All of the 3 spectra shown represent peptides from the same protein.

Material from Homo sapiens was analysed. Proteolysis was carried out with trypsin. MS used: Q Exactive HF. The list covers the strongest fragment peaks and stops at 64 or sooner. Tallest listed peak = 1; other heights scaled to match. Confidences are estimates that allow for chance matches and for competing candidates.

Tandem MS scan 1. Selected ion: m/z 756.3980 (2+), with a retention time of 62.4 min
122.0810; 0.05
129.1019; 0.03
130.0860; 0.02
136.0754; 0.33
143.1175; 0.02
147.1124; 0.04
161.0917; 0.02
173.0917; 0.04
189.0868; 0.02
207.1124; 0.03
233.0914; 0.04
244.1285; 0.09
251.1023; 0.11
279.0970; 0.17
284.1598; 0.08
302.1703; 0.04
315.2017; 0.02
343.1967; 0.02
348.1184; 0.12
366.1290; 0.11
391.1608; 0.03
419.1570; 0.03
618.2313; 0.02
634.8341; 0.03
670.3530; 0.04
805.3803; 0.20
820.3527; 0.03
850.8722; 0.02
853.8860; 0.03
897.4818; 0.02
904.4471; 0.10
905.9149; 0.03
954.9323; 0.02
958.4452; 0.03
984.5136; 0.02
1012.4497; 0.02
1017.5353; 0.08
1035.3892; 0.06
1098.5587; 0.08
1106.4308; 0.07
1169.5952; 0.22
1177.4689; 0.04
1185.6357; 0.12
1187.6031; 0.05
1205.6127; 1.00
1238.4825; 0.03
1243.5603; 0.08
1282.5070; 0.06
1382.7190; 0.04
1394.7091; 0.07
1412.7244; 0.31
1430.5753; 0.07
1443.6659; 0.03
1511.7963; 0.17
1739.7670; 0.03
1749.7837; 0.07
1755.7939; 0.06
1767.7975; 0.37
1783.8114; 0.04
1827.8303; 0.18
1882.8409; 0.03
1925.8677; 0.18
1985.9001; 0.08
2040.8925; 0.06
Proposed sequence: TAAVANSMNYLTKK
Confidence: 0.99
Other possibilities: none found
Explained peaks: 129.1019 (y1-H2O), 130.0860 (y1-NH3), 136.0754 (imm(Y)), 147.1124 (y1), 173.0917 (b2), 244.1285 (b3), 315.2017 (a4), 343.1967 (b4), 634.8341 (y11++), 670.3530 (y12++), 897.4818 (y7), 984.5136 (y8), 1098.5587 (y9), 1169.5952 (y10)

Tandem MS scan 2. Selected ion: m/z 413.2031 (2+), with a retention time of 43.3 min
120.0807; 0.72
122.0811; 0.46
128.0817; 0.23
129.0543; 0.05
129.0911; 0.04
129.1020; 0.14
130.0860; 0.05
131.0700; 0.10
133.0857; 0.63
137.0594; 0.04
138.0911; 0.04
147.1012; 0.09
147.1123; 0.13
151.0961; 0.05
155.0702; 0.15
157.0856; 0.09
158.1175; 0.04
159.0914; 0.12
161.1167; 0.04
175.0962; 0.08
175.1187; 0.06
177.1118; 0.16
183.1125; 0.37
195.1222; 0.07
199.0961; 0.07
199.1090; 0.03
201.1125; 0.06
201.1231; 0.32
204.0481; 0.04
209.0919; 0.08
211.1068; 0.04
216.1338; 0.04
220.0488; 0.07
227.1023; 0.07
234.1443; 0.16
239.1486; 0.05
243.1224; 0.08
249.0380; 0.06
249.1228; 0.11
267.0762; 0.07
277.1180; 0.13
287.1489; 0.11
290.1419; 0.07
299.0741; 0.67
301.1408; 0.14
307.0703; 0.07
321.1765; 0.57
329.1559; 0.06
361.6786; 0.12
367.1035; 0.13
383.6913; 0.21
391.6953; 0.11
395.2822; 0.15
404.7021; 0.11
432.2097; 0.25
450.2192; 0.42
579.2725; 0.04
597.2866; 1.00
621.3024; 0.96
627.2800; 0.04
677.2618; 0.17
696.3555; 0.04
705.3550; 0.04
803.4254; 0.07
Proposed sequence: EVFESSK
Confidence: 0.99
Other possibilities: none found
Explained peaks: 120.0807 (imm(F)), 129.1020 (y1-H2O), 130.0860 (y1-NH3), 147.1123 (y1), 201.1231 (a2), 211.1068 (b2-H2O), 216.1338 (y2-H2O), 234.1443 (y2), 290.1419 (y5-H2O++), 321.1765 (y3), 432.2097 (y4-H2O), 450.2192 (y4), 579.2725 (y5-H2O), 597.2866 (y5), 696.3555 (y6)

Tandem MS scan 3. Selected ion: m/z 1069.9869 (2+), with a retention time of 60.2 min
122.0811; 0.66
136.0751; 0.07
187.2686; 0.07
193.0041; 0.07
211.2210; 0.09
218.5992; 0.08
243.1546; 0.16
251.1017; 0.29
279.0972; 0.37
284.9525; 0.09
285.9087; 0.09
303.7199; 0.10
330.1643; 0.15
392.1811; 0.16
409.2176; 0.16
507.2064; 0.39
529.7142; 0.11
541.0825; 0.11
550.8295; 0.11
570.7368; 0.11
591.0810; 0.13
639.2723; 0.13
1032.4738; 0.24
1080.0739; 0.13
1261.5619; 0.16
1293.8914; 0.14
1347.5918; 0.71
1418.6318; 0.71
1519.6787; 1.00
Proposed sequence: DYLDLTASNNFFVDDYAR
Confidence: 0.99
Other possibilities: none found
Explained peaks: 136.0751 (imm(Y)), 251.1017 (a2), 279.0972 (b2), 330.1643 (int. DLT), 392.1811 (b3), 409.2176 (y3), 507.2064 (b4), 639.2723 (y5), 1032.4738 (y8), 1347.5918 (y11), 1418.6318 (y12), 1519.6787 (y13)

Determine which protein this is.
UDP-glucose:glycoprotein glucosyltransferase 1 (UGGT1, Q9NYU2).